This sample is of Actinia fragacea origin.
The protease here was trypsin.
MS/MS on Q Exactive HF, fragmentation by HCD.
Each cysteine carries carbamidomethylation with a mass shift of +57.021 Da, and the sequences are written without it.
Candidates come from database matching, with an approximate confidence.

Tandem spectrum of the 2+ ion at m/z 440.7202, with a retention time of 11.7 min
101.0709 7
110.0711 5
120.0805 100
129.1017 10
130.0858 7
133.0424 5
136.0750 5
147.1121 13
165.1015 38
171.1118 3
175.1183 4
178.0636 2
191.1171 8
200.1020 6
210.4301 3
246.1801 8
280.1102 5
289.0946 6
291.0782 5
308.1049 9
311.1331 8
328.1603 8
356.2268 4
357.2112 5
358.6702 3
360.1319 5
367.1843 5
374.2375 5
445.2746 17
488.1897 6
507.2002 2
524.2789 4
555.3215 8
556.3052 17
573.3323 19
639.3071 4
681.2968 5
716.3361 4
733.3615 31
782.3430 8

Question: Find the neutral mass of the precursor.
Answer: Take the m/z, subtract 1.00728, multiply what remains by 2, and you get 879.426 Da.

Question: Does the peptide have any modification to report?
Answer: Nope.

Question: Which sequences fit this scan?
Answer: {"FCQAQVK": "99%"}

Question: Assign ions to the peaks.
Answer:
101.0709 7 Imm-Q
110.0711 5 ?
120.0805 100 Imm-F
129.1017 10 y1-H2O
130.0858 7 y1-NH3
133.0424 5 Imm-C(cam)
136.0750 5 ?
147.1121 13 y1
165.1015 38 ?
171.1118 3 ?
175.1183 4 ?
178.0636 2 ?
191.1171 8 ?
200.1020 6 int(QA)
210.4301 3 ?
246.1801 8 y2
280.1102 5 a2
289.0946 6 int(CQ)
291.0782 5 ?
308.1049 9 b2
311.1331 8 ?
328.1603 8 int(QAQ)
356.2268 4 y3-H2O
357.2112 5 y3-NH3
358.6702 3 y6-NH3²⁺
360.1319 5 int(CQA)
367.1843 5 y6²⁺
374.2375 5 y3
445.2746 17 y4
488.1897 6 int(CQAQ)
507.2002 2 b4
524.2789 4 ?
555.3215 8 ?
556.3052 17 y5-NH3
573.3323 19 y5
639.3071 4 ?
681.2968 5 ?
716.3361 4 y6-NH3
733.3615 31 y6
782.3430 8 ?